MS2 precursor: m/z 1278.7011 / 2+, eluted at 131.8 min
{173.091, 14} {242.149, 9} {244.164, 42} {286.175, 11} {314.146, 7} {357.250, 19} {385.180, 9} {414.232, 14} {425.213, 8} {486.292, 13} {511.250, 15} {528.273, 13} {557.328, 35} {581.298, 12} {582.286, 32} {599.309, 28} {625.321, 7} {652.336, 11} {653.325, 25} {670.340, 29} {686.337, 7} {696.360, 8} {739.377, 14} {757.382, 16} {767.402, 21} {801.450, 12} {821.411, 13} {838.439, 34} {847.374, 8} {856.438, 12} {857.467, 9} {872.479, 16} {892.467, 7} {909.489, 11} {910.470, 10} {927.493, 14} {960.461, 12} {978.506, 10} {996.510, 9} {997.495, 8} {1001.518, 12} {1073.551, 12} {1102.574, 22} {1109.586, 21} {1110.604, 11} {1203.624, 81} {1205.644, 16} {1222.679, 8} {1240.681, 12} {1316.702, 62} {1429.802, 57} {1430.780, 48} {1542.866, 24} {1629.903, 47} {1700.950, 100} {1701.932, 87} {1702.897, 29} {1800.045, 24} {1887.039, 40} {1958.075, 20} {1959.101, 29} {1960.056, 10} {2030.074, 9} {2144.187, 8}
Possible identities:
1) TALQNAASVASLLITTEAMIAELPK, probability 0.99
Mods: none
Elemental formula: C112H194N28O37S
Calculated mass: 2555.3880 Da
Bonds covered: 21 of 24
Assigned peaks: {"244.164": "y2", "357.250": "y3", "486.292": "y4", "557.328": "y5", "801.450": "y7", "872.479": "y8", "1001.518": "y9", "1102.574": "y10", "1203.624": "y11", "1316.702": "y12", "1429.802": "y13", "1542.866": "y14", "1629.903": "y15", "1700.950": "y16", "1800.045": "y17", "1887.039": "y18", "1958.075": "y19", "173.091": "b2", "286.175": "b3", "414.232": "b4", "528.273": "b5", "599.309": "b6", "670.340": "b7", "757.382": "b8", "856.438": "b9", "927.493": "b10", "1240.681": "b13", "511.250": "b5-NH3", "581.298": "b6-H2O", "582.286": "b6-NH3", "652.336": "b7-H2O", "653.325": "b7-NH3", "739.377": "b8-H2O", "838.439": "b9-H2O", "909.489": "b10-H2O", "910.470": "b10-NH3", "996.510": "b11-H2O", "997.495": "b11-NH3", "1109.586": "b12-H2O", "1222.679": "b13-H2O", "242.149": "LQ internal", "314.146": "QNA internal", "385.180": "QNAA internal"}

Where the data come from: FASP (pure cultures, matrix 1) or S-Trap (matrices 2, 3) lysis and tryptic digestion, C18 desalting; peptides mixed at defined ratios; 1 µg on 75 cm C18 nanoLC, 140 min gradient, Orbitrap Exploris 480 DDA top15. The digesting enzyme was trypsin. The fragmentation method was HCD, and the measurements were made on Orbitrap Exploris 480.